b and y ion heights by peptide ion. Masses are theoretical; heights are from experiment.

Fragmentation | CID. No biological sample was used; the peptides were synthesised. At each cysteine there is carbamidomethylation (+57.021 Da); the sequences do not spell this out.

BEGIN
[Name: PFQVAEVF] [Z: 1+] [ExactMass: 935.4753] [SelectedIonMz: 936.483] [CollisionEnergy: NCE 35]
peak_mz	norm. int.	assignment
373.187	1600	b3
472.255	1300	b4
543.293	1100	b5
672.335	5098	b6
692.361	100	y6
771.404	10000	b7
END

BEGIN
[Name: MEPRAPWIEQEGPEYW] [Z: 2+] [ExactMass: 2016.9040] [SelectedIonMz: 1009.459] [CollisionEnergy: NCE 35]
peak_mz	norm. int.	assignment
368.160	300	y2
514.244	400	b4
585.281	500	b5
594.256	500	y4
651.277	800	y5
761.361	200	b13^2+
780.320	400	y6
825.883	900	b14^2+
830.891	100	y13^2+
868.413	700	b7
879.418	10000	y14^2+
907.414	5200	b15^2+
908.378	1100	y7
943.939	200	y15^2+
981.497	2300	b8
1037.421	500	y8
1110.540	1200	b9
1150.505	500	y9
1238.599	900	b10
1367.641	1801	b11
1424.663	900	b12
1433.637	700	y11
1504.674	400	y12
1650.758	500	b14
1757.828	100	y14
END

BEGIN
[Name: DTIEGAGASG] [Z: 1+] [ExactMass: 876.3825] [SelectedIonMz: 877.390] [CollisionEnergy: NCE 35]
peak_mz	norm. int.	assignment
362.167	200	y5
419.188	1100	y6
516.230	200	b5
548.231	1500	y7
587.267	1801	b6
644.289	1700	b7
661.315	800	y8
715.326	10000	b8
802.358	8999	b9
END

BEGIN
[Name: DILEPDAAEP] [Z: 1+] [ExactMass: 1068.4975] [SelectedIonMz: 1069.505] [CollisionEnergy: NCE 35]
peak_mz	norm. int.	assignment
599.267	1100	y6
728.310	200	y7
754.362	400	b7
825.399	2000	b8
841.394	500	y8
954.441	10000	b9
END

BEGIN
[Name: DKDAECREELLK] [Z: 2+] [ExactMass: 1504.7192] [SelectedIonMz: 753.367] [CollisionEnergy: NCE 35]
peak_mz	norm. int.	assignment
244.129	1904	b2
260.197	952	y2
359.156	952	b3
373.281	952	y3
474.253	1904	y7^2+
502.324	1428	y4
559.236	2380	b5
567.230	1428	b9^2+
574.292	2856	y9^2+
623.772	4285	b10^2+
631.366	1904	y5
631.806	4285	y10^2+
680.314	6191	b11^2+
695.853	10000	y11^2+
719.266	2380	b6
787.467	476	y6
875.368	476	b7
947.498	952	y7
1004.410	1428	b8
1076.541	476	y8
1133.453	1904	b9
1147.578	1904	y9
1246.537	1904	b10
1262.604	952	y10
1359.621	1904	b11
END

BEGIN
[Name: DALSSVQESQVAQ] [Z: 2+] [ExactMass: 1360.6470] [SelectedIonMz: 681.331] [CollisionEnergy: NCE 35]
peak_mz	norm. int.	assignment
218.114	1700	y2
300.155	1100	b3
317.182	1300	y3
387.187	1100	b4
445.241	1400	y4
474.219	300	b5
532.273	4600	y5
573.288	4399	b6
661.315	3701	y6
701.346	2400	b7
789.374	10000	y7
830.389	4299	b8
888.442	1500	y8
917.421	1899	b9
975.474	2300	y9
1045.480	2900	b10
1062.506	2900	y10
1144.548	6802	b11
1215.585	8599	b12
END

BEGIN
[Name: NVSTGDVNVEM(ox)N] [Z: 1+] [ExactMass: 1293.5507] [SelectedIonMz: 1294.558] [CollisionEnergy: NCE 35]
peak_mz	norm. int.	assignment
409.139	1801	y3
622.250	2700	y5
673.315	1000	b7
721.319	3601	y6
787.358	2100	b8
886.427	8198	b9
893.367	1899	y8
994.415	3301	y9
1015.469	9102	b10
1081.447	10000	y10
1162.505	8101	b11
1180.515	2900	y11
END

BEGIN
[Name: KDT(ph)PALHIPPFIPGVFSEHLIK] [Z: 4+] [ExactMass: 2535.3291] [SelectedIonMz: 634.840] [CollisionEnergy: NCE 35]
peak_mz	norm. int.	assignment
213.075	200	b3^2+
242.810	500	y6^3+
244.129	300	b2
260.197	200	y2
261.602	200	b4^2+
291.832	100	y7^3+
324.855	100	y8^3+
343.862	100	y9^3+
351.842	100	b9^3+
353.662	200	b6^2+
363.711	100	y6^2+
373.281	500	y3
376.213	200	y10^3+
384.193	100	b10^3+
413.908	200	y11^3+
422.192	2700	b7^2+
425.143	700	b3
433.216	200	b11^3+
437.245	1000	y7^2+
462.931	200	y12^3+
470.911	600	b12^3+
478.734	1300	b8^2+
486.779	400	y8^2+
495.282	400	y13^3+
503.262	500	b13^3+
510.340	300	y4
515.290	400	y9^2+
522.196	700	b4
527.260	200	b9^2+
527.633	10000	y14^3+
555.292	1200	b15^3+
563.816	5298	y10^2+
565.327	600	y15^3+
575.786	400	b10^2+
593.233	500	b5
604.315	900	b16^3+
611.014	1700	y16^3+
620.358	800	y11^2+
639.382	100	y5
648.708	100	y17^3+
649.321	800	b11^2+
672.387	200	y18^3+
676.339	100	b18^3+
693.893	400	y12^2+
704.738	1500	y19^3+
705.863	3000	b12^2+
706.317	1899	b6
722.026	700	b19^3+
726.414	1000	y6
742.419	900	y13^2+
754.389	600	b13^2+
759.720	400	b20^3+
765.076	400	y20^3+
782.900	1400	b14^2+
790.945	8501	y14^2+
797.415	500	b21^3+
803.419	600	y21^3+
832.434	1100	b15^2+
843.376	1400	b7
847.487	700	y15^2+
873.483	1400	y7
905.968	100	b16^2+
916.017	200	y16^2+
956.460	1801	b8
972.551	100	y8
1029.573	300	y9
1126.625	600	y10
END

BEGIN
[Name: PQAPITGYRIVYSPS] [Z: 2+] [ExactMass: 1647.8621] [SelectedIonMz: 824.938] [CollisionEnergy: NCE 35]
peak_mz	norm. int.	assignment
290.135	800	y3
297.156	2100	b3
394.208	200	b4
411.229	200	y7^2+
453.198	400	y4
492.767	500	b9^2+
507.293	700	b5
549.309	500	b10^2+
552.266	300	y5
598.843	1801	b11^2+
608.340	600	b6
628.338	600	y11^2+
665.362	500	b7
676.864	500	y12^2+
680.375	3301	b12^2+
712.383	1100	y13^2+
723.891	5098	b13^2+
772.417	10000	b14^2+
984.515	1200	y8
1041.536	2400	y9
1097.610	900	b10
1142.584	2100	y10
1196.679	3701	b11
1255.668	400	y11
1352.721	7100	y12
1359.742	3201	b12
1423.758	3000	y13
1446.774	3899	b13
END

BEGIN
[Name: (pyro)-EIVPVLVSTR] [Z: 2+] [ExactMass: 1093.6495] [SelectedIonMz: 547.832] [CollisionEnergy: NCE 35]
peak_mz	norm. int.	assignment
175.119	100	y1
276.167	100	y2
324.192	300	b3
363.199	9702	y3
386.240	3401	y7^2+
435.774	300	y8^2+
462.267	1300	y4
492.316	200	y9^2+
520.313	1500	b5
575.351	1000	y5
633.397	1600	b6
732.465	10000	b7
771.472	1300	y7
819.497	200	b8
END

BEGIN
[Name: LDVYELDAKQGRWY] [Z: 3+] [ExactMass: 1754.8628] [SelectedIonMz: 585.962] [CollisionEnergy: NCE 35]
peak_mz	norm. int.	assignment
229.118	1100	b2
328.187	700	b3
454.741	1500	y7^2+
491.250	200	b4
512.254	600	y8^2+
568.796	900	y9^2+
620.293	300	b5
633.317	2600	y10^2+
709.342	600	y5
714.849	6602	y11^2+
733.377	200	b6
764.383	10000	y12^2+
787.902	100	b13^2+
821.897	4299	y13^2+
848.404	300	b7
908.474	200	y7
END

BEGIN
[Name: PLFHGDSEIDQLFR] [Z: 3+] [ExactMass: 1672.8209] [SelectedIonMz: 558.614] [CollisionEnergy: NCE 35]
peak_mz	norm. int.	assignment
175.119	500	y1
211.144	300	b2
248.139	100	b4^2+
276.650	200	b5^2+
282.169	300	y4^2+
322.187	3799	y2
334.164	1500	b6^2+
339.682	800	y5^2+
358.213	400	b3
377.680	600	b7^2+
396.224	1100	y6^2+
435.271	3799	y3
442.201	5698	b8^2+
460.745	200	y7^2+
495.271	1100	b4
498.743	5200	b9^2+
504.261	300	y8^2+
552.293	1300	b5
563.330	1200	y4
590.286	200	y10^2+
620.286	2400	b11^2+
658.815	300	y11^2+
667.320	1000	b6
676.828	1899	b12^2+
678.357	10000	y5
732.349	1300	y12^2+
750.362	700	b13^2+
754.352	600	b7
788.891	800	y13^2+
791.441	2200	y6
883.394	5000	b8
920.484	200	y7
996.479	1100	b9
1007.516	300	y8
1111.505	200	b10
1179.564	100	y10
1239.564	200	b11
END

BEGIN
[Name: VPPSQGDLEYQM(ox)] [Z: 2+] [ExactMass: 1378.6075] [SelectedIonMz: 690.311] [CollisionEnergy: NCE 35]
peak_mz	norm. int.	assignment
294.181	2200	b3
381.213	1100	b4
457.175	7100	y3
509.272	2600	b5
566.293	1000	b6
586.218	2800	y4
681.320	5898	b7
699.302	1100	y5
794.404	5601	b8
814.329	1200	y6
871.350	9502	y7
923.447	10000	b9
999.409	1000	y8
1086.441	5200	y9
1183.494	200	y10
1214.569	5898	b11
END

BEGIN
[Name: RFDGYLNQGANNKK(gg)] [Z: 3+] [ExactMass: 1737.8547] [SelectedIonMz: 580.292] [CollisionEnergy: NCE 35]
peak_mz	norm. int.	assignment
195.129	200	y2^2+
210.106	100	b3^2+
261.156	600	y1
304.177	200	b2
309.172	300	y4^2+
320.148	300	b5^2+
344.690	600	y5^2+
373.201	1700	y6^2+
376.690	1300	b6^2+
389.251	1000	y2
419.204	1200	b3
433.711	800	b7^2+
437.230	1600	y7^2+
476.225	2100	b4
494.252	2600	y8^2+
497.741	3899	b8^2+
503.294	2900	y3
526.251	3501	b9^2+
550.794	1200	y9^2+
561.770	6699	b10^2+
617.337	4199	y4
618.791	1801	b11^2+
632.326	300	y10^2+
639.289	8799	b5
660.836	1200	y11^2+
675.813	700	b12^2+
688.374	2500	y5
718.350	800	y12^2+
739.860	2600	b13^2+
745.395	10000	y6
752.373	7300	b6
866.416	3301	b7
873.454	900	y7
987.497	700	y8
994.474	900	b8
1051.496	200	b9
1122.533	300	b10
1350.619	200	b12
END